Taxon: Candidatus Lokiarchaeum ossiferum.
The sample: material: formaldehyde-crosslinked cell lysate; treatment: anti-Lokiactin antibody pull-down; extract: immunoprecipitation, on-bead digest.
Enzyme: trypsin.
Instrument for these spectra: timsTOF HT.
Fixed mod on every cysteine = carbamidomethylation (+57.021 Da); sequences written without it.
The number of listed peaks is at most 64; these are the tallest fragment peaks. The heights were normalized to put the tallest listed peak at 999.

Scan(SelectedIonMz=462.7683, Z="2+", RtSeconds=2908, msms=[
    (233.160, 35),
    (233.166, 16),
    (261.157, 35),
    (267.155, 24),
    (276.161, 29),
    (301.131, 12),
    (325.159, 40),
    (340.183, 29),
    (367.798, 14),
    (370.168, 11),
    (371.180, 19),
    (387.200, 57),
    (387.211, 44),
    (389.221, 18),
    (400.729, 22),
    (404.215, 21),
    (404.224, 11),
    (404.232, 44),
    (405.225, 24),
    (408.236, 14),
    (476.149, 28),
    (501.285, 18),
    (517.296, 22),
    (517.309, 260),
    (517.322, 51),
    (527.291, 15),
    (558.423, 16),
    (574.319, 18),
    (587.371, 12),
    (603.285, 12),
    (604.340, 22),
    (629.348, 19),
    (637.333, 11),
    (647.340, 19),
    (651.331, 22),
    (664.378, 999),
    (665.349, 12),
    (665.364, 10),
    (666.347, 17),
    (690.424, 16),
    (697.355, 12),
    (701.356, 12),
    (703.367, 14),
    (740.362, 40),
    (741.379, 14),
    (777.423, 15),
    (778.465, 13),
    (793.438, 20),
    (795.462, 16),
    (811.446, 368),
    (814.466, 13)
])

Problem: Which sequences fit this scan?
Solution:
1. LFFLQTR, probability 0.99

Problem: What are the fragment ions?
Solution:
404.22	y3
517.31	y4
664.38	y5
811.45	y6
261.16	b2
387.20	y3-17
793.44	y6-18
233.17	a2
389.22	FLQ internal

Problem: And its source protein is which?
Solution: pyruvate, phosphate dikinase (NEF87_001511, A0ABY6HRP1), residues 335 to 341.

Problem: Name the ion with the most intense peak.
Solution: Assignment for m/z 664.378: y5, i.e. the last 5 residues (FLQTR), charge 1+.

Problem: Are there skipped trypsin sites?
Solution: No missed cleavages.

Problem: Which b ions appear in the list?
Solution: b2.